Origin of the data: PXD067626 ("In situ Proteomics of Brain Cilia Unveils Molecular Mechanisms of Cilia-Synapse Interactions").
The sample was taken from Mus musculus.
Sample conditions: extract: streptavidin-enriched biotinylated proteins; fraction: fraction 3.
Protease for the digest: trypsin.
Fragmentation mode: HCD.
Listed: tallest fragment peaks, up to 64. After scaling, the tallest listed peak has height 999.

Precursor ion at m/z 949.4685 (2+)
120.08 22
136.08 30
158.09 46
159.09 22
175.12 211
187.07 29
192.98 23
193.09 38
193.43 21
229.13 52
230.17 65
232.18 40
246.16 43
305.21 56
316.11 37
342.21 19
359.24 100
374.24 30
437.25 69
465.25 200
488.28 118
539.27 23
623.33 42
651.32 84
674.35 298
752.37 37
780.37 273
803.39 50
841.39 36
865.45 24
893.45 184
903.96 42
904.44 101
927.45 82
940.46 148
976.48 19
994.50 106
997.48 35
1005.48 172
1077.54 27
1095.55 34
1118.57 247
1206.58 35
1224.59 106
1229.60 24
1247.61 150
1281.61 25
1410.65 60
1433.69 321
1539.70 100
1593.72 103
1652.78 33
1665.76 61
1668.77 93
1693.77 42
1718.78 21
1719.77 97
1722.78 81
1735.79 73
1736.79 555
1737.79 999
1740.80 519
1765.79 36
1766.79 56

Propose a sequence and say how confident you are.
[+304.2071]-C[+57.0215]WELTTEGEEIAR
Certainty: very high, 99%

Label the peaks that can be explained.
175.12 is y1; 246.16 is y2; 359.24 is y3; 488.28 is y4; 674.35 is y6; 803.39 is y7; 904.44 is y8; 1005.48 is y9; 1118.57 is y10; 1247.61 is y11; 1433.69 is y12; 465.25 is b1; 651.32 is b2; 780.37 is b3; 893.45 is b4; 994.50 is b5; 1095.55 is b6; 1224.59 is b7; 1281.61 is b8; 1410.65 is b9; 1539.70 is b10; 1652.78 is b11; 158.09 is y1-NH3; 229.13 is y2-NH3; 342.21 is y3-NH3; 1229.60 is y11-H2O; 976.48 is b5-H2O; 1077.54 is b6-H2O; 1206.58 is b7-H2O; 437.25 is a1; 623.33 is a2; 752.37 is a3; 865.45 is a4; 940.46 is prec-H2O(2+); 187.07 is int EG; 316.11 is int EGE; 159.09 is W immonium; 305.21 is whole tag

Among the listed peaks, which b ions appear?
b1, b2, b3, b4, b5, b6, b7, b8, b9, b10 and b11.

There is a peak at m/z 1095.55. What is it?
m/z 1095.55 is b6: the first 6 residues (CWELTT), charge 1+.